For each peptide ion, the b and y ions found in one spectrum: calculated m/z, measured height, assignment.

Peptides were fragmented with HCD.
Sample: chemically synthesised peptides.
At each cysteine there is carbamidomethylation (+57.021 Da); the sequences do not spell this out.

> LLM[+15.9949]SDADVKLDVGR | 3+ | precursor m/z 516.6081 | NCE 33
- 175.119 420 (y1)
- 227.175 300 (b2)
- 232.140 100 (y2)
- 280.164 30 (y5++)
- 331.209 639 (y3)
- 344.211 200 (y6++)
- 374.211 80 (b3)
- 393.745 360 (y7++)
- 446.236 400 (y4)
- 451.259 60 (y8++)
- 486.777 290 (y9++)
- 544.291 260 (y10++)
- 559.320 789 (y5)
- 587.807 779 (y11++)
- 661.324 999 (y12++)
- 687.415 509 (y6)
- 717.867 250 (y13++)
- 786.483 230 (y7)
- 901.510 170 (y8)
- 972.547 110 (y9)
- 1087.574 80 (y10)
- 1174.606 100 (y11)

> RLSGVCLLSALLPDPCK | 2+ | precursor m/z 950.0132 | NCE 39
- 147.113 80 (y1)
- 307.143 410 (y2)
- 404.196 999 (y3)
- 450.260 20 (b8++)
- 493.776 30 (b9++)
- 513.314 30 (b5)
- 519.223 40 (y4)
- 616.276 160 (y5)
- 673.345 100 (b6)
- 729.360 30 (y6)
- 786.429 120 (b7)
- 899.513 30 (b8)
- 986.545 40 (b9)
- 1057.582 190 (b10)
- 1170.666 200 (b11)
- 1283.750 150 (b12)
- 1495.830 250 (b14)

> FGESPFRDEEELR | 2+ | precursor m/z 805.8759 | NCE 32
- 175.119 490 (y1)
- 205.097 140 (b2)
- 288.203 999 (y2)
- 334.140 90 (b3)
- 417.246 160 (y3)
- 421.172 70 (b4)
- 473.733 10 (y7++)
- 546.288 130 (y4)
- 595.794 90 (y9++)
- 597.757 10 (b10++)
- 639.310 699 (y10++)
- 662.278 40 (b11++)
- 675.331 220 (y5)
- 703.831 30 (y11++)
- 732.342 50 (y12++)
- 790.358 130 (y6)
- 821.394 50 (b7)
- 936.421 160 (b8)
- 1065.464 80 (b9)
- 1194.506 140 (b10)
- 1323.549 390 (b11)
- 1436.633 80 (b12)

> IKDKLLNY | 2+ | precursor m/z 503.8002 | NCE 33
- 182.081 929 (y1)
- 242.186 200 (b2)
- 296.124 430 (y2)
- 325.697 60 (y5++)
- 356.242 40 (b6++)
- 357.213 490 (b3)
- 409.208 110 (y3)
- 413.263 60 (b7++)
- 447.258 689 (y7++)
- 485.308 300 (b4)
- 522.292 90 (y4)
- 598.392 549 (b5)
- 650.387 210 (y5)
- 711.476 370 (b6)
- 765.414 999 (y6)
- 825.519 150 (b7)
- 893.509 709 (y7)

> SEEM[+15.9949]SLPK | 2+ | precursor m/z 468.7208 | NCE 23
- 147.113 30 (y1)
- 217.082 480 (b2)
- 244.166 430 (y2)
- 346.124 20 (b3)
- 357.250 30 (y3)
- 360.683 40 (y6++)
- 444.282 60 (y4)
- 493.160 20 (b4)
- 580.192 30 (b5)
- 591.317 120 (y5)
- 693.276 70 (b6)
- 720.360 999 (y6)
- 849.402 60 (y7)

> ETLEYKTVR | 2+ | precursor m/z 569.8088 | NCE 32
- 175.119 210 (y1)
- 231.098 230 (b2)
- 274.187 90 (y2)
- 333.700 120 (y5++)
- 344.182 80 (b3)
- 375.235 380 (y3)
- 398.222 90 (y6++)
- 454.764 430 (y7++)
- 473.224 60 (b4)
- 503.330 500 (y4)
- 505.287 260 (y8++)
- 666.393 999 (y5)
- 795.436 829 (y6)
- 908.520 470 (y7)
- 1009.568 50 (y8)

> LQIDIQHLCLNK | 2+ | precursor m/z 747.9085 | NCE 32
- 147.113 100 (y1)
- 242.150 999 (b2)
- 261.156 190 (y2)
- 355.234 50 (b3)
- 374.240 80 (y3)
- 470.261 160 (b4)
- 513.282 40 (y8++)
- 534.270 260 (y4)
- 570.795 60 (y9++)
- 583.345 40 (b5)
- 627.337 150 (y10++)
- 647.354 180 (y5)
- 674.856 10 (b11++)
- 691.366 40 (y11++)
- 711.404 20 (b6)
- 784.413 270 (y6)
- 848.462 60 (b7)
- 912.472 140 (y7)
- 961.547 60 (b8)
- 1025.556 150 (y8)
- 1121.577 60 (b9)
- 1140.583 330 (y9)
- 1234.661 20 (b10)
- 1253.667 370 (y10)
- 1348.704 20 (b11)

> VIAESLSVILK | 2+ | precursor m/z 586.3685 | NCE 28
- 147.113 40 (y1)
- 213.160 330 (b2)
- 260.197 40 (y2)
- 284.197 80 (b3)
- 373.281 90 (y3)
- 472.349 50 (y4)
- 500.271 20 (b5)
- 536.834 10 (y10++)
- 559.381 80 (y5)
- 672.465 50 (y6)
- 700.388 20 (b7)
- 759.497 170 (y7)
- 888.540 150 (y8)
- 959.577 999 (y9)
- 1072.661 50 (y10)

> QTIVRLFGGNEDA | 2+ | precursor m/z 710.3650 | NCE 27
- 205.082 704 (y2)
- 230.114 557 (b2)
- 334.124 279 (y3)
- 343.198 360 (b3)
- 442.266 147 (b4)
- 448.167 98 (y4)
- 505.189 180 (y5)
- 543.806 98 (b10++)
- 562.210 475 (y6)
- 598.367 328 (b5)
- 608.328 459 (b11++)
- 665.841 377 (b12++)
- 709.279 311 (y7)
- 711.451 393 (b6)
- 858.520 999 (b7)
- 915.541 459 (b8)
- 972.562 229 (b9)
- 978.464 737 (y9)
- 1077.532 590 (y10)
- 1086.605 328 (b10)
- 1190.616 606 (y11)
- 1215.648 279 (b11)

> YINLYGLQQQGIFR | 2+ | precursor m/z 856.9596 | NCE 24
- 175.119 80 (y1)
- 277.155 150 (b2)
- 322.187 270 (y2)
- 391.198 699 (b3)
- 435.271 40 (y3)
- 492.293 200 (y4)
- 504.282 310 (b4)
- 605.322 100 (y10++)
- 620.352 140 (y5)
- 661.864 40 (y11++)
- 667.345 120 (b5)
- 718.886 150 (y12++)
- 724.366 60 (b6)
- 748.410 210 (y6)
- 775.428 10 (y13++)
- 837.451 60 (b7)
- 876.469 320 (y7)
- 965.509 50 (b8)
- 989.553 140 (y8)
- 1046.574 999 (y9)
- 1093.568 30 (b9)
- 1209.637 699 (y10)
- 1221.626 30 (b10)
- 1278.648 20 (b11)
- 1322.722 140 (y11)
- 1391.732 30 (b12)
- 1436.765 180 (y12)
- 1538.800 10 (b13)